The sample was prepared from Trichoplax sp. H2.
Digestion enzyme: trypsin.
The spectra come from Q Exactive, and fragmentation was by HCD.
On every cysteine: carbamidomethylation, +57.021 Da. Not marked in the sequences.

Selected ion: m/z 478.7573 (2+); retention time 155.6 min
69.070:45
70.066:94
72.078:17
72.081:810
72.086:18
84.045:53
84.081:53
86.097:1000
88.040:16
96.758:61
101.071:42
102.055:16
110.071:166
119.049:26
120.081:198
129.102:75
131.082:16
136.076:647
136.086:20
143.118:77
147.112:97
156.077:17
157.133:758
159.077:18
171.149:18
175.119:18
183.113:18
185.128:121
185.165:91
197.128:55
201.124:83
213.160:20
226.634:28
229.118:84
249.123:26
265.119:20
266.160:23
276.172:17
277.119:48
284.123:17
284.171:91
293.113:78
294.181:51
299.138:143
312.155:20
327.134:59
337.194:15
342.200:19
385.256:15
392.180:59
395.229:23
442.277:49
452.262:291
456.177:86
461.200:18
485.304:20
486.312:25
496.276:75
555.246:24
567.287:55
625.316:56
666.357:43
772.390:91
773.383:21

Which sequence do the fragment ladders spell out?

Precursor neutral mass is 955.500 Da (m/z 478.7573, charge state 2+).

With water plus a proton (19.018) as the starting point, the y ladder from the C-terminus reads:
y1 147.112: +128.094 = K
y2 294.181: +147.069 = F
y3 395.229: +101.048 = T
y4 496.276: +101.047 = T
y5 625.316: +129.040 = E
y6 772.390: +147.074 = F
Last y ion to whole peptide (MH+): 184.12 = a gap (could be A + L/I, in either order)

That gives [184.12]FETTFK; these steps do not settle the rest.

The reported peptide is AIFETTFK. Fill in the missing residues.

AI weighs 184.121, for the gap of 184.12.
Its calculated mass is 955.501 Da, and the precursor gives 955.500.

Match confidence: 99%
Interpreted peaks:
84.045	immonium E-H2O
84.081	immonium K-NH3
86.097	immonium L/I
102.055	immonium E
120.081	immonium F
129.102	y1-H2O+
147.112	y1+
157.133	a2+
185.128	b2+
276.172	y2-H2O+
294.181	y2+
395.229	y3+
496.276	y4+
625.316	y5+
772.390	y6+
Probably mixed in: YYEVIVVDPAHK (3+), giving y2+ 284.171, b2+ 327.134, y4+ 452.262, b3+ 456.177, b4+ 555.246, y5+ 567.287, y6+ 666.357